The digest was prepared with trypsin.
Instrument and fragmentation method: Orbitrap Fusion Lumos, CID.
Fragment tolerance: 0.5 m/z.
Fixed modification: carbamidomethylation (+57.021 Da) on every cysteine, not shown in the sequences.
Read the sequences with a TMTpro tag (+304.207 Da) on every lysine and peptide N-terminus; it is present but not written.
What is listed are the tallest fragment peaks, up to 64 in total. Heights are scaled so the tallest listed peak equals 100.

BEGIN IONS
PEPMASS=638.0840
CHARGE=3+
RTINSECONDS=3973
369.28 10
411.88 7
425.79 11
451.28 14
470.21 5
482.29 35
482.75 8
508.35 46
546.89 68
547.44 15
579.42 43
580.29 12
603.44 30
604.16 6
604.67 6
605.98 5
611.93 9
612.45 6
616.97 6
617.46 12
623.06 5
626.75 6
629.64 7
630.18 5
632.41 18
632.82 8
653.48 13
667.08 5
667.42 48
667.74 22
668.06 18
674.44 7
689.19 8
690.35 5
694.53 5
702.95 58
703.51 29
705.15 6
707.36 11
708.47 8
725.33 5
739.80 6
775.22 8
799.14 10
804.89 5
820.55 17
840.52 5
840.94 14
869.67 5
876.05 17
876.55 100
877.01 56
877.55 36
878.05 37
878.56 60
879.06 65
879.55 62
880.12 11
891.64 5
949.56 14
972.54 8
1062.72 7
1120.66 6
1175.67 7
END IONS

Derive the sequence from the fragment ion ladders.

With m/z 638.0840 and charge 3+, the precursor has a neutral mass of 1911.230 Da.

y series, C-terminal end first, starting from the mass of water plus a proton (19.018):
y1 451.28: +432.26 = K(+304.21)
y2 508.35: +57.07 = G
y3 579.42: +71.07 = A
y4 707.36: +127.94 = Q
y5 820.55: +113.19 = L/I
y6 949.56: +129.01 = E
y7 1062.72: +113.16 = L/I
y8 1175.67: +112.95 = L/I
Step from the final y ion to the whole peptide (MH+): 736.57 = K(+304.21) with the terminal +304.21

The peptide in the match is KLIELQAGK, at 1911.234 Da by calculation. Telling L from I takes more than these masses.

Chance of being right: 99%
Peak labels: b(4)++ at 546.89 | b(7)++ at 702.95 | b(6)++ at 667.42 | y(2) at 508.35 | y(3) at 579.42 | b(3)++ at 482.29 | b(5)++ at 603.44 | prec-H2O+++ at 632.41 | y(5) at 820.55 | y(1) at 451.28 | y(6) at 949.56 | y(3) 13C at 580.29 | y(4) at 707.36 | b(2)++ at 425.79 | b(1)++ at 369.28 | y(7) at 1062.72 | y(8) at 1175.67